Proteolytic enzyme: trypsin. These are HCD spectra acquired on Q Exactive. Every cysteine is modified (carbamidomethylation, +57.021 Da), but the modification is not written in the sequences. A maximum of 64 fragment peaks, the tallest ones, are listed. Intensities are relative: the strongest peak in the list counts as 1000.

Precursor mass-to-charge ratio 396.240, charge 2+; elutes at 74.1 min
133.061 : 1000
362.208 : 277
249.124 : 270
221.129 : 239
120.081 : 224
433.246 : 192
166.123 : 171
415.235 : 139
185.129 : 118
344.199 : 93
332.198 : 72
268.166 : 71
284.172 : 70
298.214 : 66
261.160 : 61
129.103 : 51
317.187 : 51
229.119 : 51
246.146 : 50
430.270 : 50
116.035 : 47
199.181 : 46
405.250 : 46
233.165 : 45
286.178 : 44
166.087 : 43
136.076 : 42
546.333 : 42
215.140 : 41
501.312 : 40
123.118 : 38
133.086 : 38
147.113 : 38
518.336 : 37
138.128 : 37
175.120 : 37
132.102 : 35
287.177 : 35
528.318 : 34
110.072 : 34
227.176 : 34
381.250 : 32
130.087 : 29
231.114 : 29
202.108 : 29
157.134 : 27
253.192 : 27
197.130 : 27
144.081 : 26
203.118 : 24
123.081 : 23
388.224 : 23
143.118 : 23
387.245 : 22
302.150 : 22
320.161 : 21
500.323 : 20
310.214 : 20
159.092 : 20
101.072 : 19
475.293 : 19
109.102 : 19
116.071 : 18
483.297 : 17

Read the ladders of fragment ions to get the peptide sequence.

In neutral form, the 2+ precursor at m/z 396.240 has a mass of 790.465 Da.

The y-ion series, read from the C-terminus, with a start of 19.018 (water plus a proton):
y1 133.061: +114.043 = N
y2 246.146: +113.085 = L/I
y4 430.270: +184.124 = maybe A + L/I; order not shown
Last y ion to whole peptide (MH+): 361.20 = an unresolved gap

b series, N-terminal end first, starting from the mass of a proton (1.007):
b2 249.124: +248.117 = maybe F + T; order not shown
b3 362.208: +113.084 = L/I
b4 433.246: +71.038 = A
b5 546.333: +113.087 = L/I
Taking water and the last b ion from MH+ leaves 227.13 = maybe A + R, or L/I + N, or Q + V; order not shown

Partial sequence: <gap 248.117>LALLN. L = Leu or Ile.

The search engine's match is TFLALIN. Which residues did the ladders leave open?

248.117 Da is TF, whose residues add up to 248.116.
Whole peptide: calculated 790.459 Da, measured 790.465.

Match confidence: fairly confident
Marked peaks:
ion	m/z
y1	133.06
y2	246.15
y4	430.27
b2	249.12
b3	362.21
b4	433.25
b5	546.33
y1-NH3	116.04
y2-NH3	229.12
b2-H2O	231.11
b3-H2O	344.20
b4-H2O	415.24
b5-H2O	528.32
a2	221.13
a4	405.25
a5	518.34
internal-LA-CO	157.13
internal-LA	185.13
internal-LI-CO	199.18
internal-LI	227.18
internal-FL-CO	233.17
internal-FL	261.16
internal-LAL	298.21
internal-FLA	332.20
immonium F	120.08